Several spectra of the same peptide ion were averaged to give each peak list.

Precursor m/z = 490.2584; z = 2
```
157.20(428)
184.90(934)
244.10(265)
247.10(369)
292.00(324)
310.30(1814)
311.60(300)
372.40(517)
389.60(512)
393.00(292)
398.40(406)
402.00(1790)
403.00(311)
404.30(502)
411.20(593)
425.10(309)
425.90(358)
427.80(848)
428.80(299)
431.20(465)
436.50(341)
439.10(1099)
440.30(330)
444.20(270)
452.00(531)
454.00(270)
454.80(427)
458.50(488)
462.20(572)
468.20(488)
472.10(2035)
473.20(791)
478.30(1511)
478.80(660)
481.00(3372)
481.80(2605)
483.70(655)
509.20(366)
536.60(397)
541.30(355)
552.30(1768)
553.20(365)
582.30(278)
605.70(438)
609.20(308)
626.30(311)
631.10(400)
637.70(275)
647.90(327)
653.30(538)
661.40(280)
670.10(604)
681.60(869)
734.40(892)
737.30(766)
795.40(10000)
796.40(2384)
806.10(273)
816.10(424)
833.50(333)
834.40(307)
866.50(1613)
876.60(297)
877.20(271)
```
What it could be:
- LANELEYK (99%)
Molecular formula: C44H70N10O15 | Theoretical neutral mass: 978.5022 Da | Explained intensity: 50% | Backbone bonds with an ion: 7 of 7 | Organism: Schizosaccharomyces pombe | Order not shown by the fragments: none
Matched peaks: 157.20 a2 | 184.90 b2 | 310.30 y2 | 411.20 b4-NH3 | 439.10 y3 | 440.30 y3+i | 481.00 parent-H2O(2+) | 541.30 b5 | 552.30 y4 | 553.20 y4+i | 653.30 b6-NH3 | 681.60 y5 | 795.40 y6 | 796.40 y6+i | 833.50 b7 | 866.50 y7

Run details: Biological source: Schizosaccharomyces pombe. Note that fragmentation was by CID. The fragment scans are low resolution (about ±0.5 m/z).